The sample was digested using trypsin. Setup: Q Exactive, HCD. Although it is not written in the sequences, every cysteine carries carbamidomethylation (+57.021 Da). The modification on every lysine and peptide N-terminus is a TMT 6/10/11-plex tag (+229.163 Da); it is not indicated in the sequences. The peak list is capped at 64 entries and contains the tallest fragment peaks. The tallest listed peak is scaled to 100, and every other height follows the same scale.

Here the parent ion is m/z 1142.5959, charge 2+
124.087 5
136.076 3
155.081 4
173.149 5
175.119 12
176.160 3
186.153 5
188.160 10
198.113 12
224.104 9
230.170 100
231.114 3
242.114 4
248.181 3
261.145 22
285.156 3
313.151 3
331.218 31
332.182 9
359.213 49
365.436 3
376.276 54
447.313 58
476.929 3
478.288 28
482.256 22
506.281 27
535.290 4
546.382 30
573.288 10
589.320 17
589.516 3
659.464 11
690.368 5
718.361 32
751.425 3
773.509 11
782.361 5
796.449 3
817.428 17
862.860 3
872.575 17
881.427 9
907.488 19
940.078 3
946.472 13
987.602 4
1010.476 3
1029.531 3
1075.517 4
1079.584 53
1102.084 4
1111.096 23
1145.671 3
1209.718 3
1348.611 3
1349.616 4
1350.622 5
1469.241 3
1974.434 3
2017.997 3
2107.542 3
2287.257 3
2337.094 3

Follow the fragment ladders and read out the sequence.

At charge 2+, a precursor m/z of 1142.5959 gives a neutral mass of 2283.177 Da.

y ladder, starting at 19.018 for water plus a proton, read from the C-terminus:
y1 376.276: +357.258 = K(+229.16)
y2 447.313: +71.037 = A
y3 546.382: +99.069 = V
y4 659.464: +113.082 = L/I
y5 773.509: +114.045 = N
y6 872.575: +99.066 = V
y7 987.602: +115.027 = D
y9 1145.671: +158.069 = a gap, perhaps A + S, or G + T
Last y ion to whole peptide (MH+): 1138.51 = a gap (residues unknown)

b series (read from the N-terminus; start 1.007, a proton):
b1 359.213: +358.206 = E with the terminal +229.16
b2 506.281: +147.068 = F
b4 782.361: +276.080 = a gap, perhaps E + M(+15.99)
b5 881.427: +99.066 = V
b6 1010.476: +129.049 = E

Joining the ladders at b 1010.476 and y 1145.671: 129.04 = E

Partial sequence: EF<276.080>VEE<158.069>DVNLVAK. Mass does not tell L from I, so L stands for either.

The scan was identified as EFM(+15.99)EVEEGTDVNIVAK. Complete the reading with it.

276.080 Da is M(+15.99)E, whose residues add up to 276.078.
158.069 Da is GT, whose residues add up to 158.069.
Whole peptide: calculated 2283.171 Da, measured 2283.177.

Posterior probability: 0.99
Explained peaks: tag ion at 230.170 | a1 at 331.218 | b1 at 359.213 | y1 at 376.276 | y2 at 447.313 | a2 at 478.288 | b2 at 506.281 | y3 at 546.382 | b3-CH4SO at 589.320 | y4 at 659.464 | b4-CH4SO at 718.361 | y5 at 773.509 | b4 at 782.361 | b5-CH4SO at 817.428 | y6 at 872.575 | b5 at 881.427 | b6-CH4SO at 946.472 | y7 at 987.602 | b6 at 1010.476 | b7-CH4SO at 1075.517 | y9 at 1145.671 | b10-CH4SO at 1348.611 | b10-CH4SO+i at 1349.616 | b10-CH4SO+2i at 1350.622